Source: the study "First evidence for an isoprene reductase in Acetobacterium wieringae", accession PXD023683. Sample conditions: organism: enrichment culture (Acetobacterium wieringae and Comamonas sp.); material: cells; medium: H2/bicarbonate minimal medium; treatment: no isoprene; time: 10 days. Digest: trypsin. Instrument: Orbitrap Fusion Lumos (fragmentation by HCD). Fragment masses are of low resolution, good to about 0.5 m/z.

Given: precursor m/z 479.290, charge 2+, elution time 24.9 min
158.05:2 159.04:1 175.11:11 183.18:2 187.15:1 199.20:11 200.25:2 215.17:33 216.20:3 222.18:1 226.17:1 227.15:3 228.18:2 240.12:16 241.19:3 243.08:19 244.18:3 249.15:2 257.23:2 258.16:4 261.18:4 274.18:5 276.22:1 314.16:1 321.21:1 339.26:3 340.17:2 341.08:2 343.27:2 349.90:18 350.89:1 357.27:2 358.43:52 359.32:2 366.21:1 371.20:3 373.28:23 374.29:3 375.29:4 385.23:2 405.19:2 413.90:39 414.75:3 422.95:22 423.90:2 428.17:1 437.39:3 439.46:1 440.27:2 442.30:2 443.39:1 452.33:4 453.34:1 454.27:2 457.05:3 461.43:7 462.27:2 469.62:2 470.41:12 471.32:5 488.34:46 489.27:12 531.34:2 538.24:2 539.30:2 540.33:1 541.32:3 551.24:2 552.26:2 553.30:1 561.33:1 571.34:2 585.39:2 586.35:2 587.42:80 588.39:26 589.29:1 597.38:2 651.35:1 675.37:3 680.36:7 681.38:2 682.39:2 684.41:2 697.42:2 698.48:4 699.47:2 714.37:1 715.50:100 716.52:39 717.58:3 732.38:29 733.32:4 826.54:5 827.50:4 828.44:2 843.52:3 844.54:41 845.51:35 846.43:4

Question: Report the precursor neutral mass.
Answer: With 1.00728 as the proton mass, (m/z − 1.00728) × 2 = 956.565 Da.

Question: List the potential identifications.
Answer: IEKVDVVR - firm

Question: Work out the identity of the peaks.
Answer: y1 = 175.11; y2 = 274.18; y3 = 373.28; y4 = 488.34; y5 = 587.42; y6 = 715.50; y6²⁺ = 358.43; y7 = 844.54; y7²⁺ = 422.95; b2 = 243.08; b3 = 371.20; b5 = 585.39; y2-NH3 = 257.23; y6-NH3 = 698.48; y7-H2O = 826.54; b4-H2O = 452.33; a2 = 215.17; a4 = 442.30; y3 M+1 = 374.29; y4 M+1 = 489.27; y5 M+1 = 588.39; y6-NH3 M+1 = 699.47; y6 M+1 = 716.52